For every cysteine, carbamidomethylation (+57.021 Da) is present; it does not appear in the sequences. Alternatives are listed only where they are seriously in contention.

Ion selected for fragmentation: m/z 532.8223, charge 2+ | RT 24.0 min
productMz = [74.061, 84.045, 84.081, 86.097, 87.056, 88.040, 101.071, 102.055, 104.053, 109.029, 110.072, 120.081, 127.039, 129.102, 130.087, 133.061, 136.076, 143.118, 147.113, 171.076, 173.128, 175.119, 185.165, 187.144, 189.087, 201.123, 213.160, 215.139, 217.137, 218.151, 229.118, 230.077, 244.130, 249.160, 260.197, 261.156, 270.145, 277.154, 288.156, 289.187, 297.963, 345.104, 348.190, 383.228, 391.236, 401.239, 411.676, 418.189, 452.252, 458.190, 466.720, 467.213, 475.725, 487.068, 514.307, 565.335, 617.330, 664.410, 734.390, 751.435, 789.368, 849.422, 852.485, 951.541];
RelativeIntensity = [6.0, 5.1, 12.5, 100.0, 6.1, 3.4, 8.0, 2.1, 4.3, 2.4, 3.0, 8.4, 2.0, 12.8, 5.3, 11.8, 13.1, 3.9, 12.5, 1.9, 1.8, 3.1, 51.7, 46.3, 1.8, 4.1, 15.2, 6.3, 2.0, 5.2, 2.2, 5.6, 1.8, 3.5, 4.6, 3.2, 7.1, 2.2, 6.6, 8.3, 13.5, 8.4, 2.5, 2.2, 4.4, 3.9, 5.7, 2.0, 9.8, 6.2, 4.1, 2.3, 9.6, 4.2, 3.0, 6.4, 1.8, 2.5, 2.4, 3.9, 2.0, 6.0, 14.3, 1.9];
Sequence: IVTSVLYAAK (0.99)
Chemical formula: C50H85N11O14; Calculated monoisotopic mass: 1063.6277 Da; Error: +2.2 ppm; Matched intensity: 59%; Bond coverage: 8 of 9; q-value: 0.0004; Protein's organism: Plasmodium falciparum; Neutral mass: 1063.630 Da
Fragment annotation:
mz,ion
74.061,imm(T)
84.081,imm(K-NH3)
86.097,imm(L/I)
129.102,y1-H2O+
130.087,y1-NH3+
136.076,imm(Y)
147.113,y1+
171.076,int. TS-H2O
185.165,a2+
189.087,int. TS
201.123,y2-NH3+
213.160,b2+
218.151,y2+
249.160,int. LY-CO
270.145,int. VTS-H2O
277.154,int. LY
288.156,int. VTS
289.187,y3+
348.190,int. LYA
383.228,b4-H2O+
401.239,b4+
452.252,y4+
565.335,y5+
664.410,y6+
751.435,y7+
852.485,y8+

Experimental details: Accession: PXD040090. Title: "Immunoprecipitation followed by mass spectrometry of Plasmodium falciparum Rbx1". Species: Plasmodium falciparum 3D7. The sample was digested using trypsin. Run on Q Exactive HF, fragmented with HCD.